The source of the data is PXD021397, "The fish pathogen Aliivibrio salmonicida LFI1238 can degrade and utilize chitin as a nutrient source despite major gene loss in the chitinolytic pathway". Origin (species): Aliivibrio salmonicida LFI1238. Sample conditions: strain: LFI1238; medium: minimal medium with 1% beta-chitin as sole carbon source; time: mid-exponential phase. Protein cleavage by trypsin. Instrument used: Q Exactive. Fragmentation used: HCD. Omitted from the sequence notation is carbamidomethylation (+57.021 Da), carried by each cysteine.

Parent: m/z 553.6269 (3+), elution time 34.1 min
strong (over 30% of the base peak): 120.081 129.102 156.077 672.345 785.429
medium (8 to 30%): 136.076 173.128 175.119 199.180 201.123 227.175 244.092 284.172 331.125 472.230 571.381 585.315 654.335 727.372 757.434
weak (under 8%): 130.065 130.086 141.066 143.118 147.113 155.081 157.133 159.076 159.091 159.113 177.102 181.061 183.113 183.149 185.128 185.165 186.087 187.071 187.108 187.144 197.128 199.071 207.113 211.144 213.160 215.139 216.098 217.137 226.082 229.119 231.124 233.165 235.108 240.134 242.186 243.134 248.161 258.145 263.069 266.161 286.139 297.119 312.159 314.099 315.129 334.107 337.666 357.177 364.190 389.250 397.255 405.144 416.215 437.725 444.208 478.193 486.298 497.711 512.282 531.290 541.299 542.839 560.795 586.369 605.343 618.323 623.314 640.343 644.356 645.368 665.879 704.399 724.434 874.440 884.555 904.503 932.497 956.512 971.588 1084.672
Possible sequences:
1. RWELSLFSQDIKH 0.99
Formula: C76H115N21O21
Calculated mass: 1657.8576 Da
Precursor mass error: +0.7 ppm
Matched intensity: 59%
Taxon: Aliivibrio salmonicida
Neutral mass: 1657.859 Da
Matched peaks: y1 at 156.077 | y2 at 284.172 | y3 at 397.255 | y4 at 512.282 | y5 at 640.343 | y6 at 727.372 | y6^2 at 364.190 | y7 at 874.440 | y7^2 at 437.725 | b3 at 472.230 | b4 at 585.315 | b5 at 672.345 | b6 at 785.429 | b7 at 932.497 | y2-18 at 266.161 | y5-17 at 623.314 | y5-17^2 at 312.159 | b5-18 at 654.335 | a6 at 757.434 | a7 at 904.503 | int(LS-28) at 173.128 | int(LS-18) at 183.113 | int(LS) at 201.123 | int(FS-28) at 207.113 | int(EL-28) at 215.139 | int(SQ) at 216.098 | int(DI) at 229.119 | int(FS) at 235.108 | int(IK) at 242.186 | int(EL) at 243.134 | int(QD) at 244.092 | int(SQD) at 331.125 | int(QDI) at 357.177 | int(SQDI) at 444.208 | int(FSQD) at 478.193 | imm(F) at 120.081 | imm(W) at 159.091
Likely co-fragmented peptide: LLENAAADM[+15.9949]AIISGQKPLITK (4+), giving y1 at 147.113 | b2 at 227.175 | y2 at 248.161 | b5 at 541.299 | y5 at 571.381 | y8 at 884.555 | y9 at 971.588 | y10 at 1084.672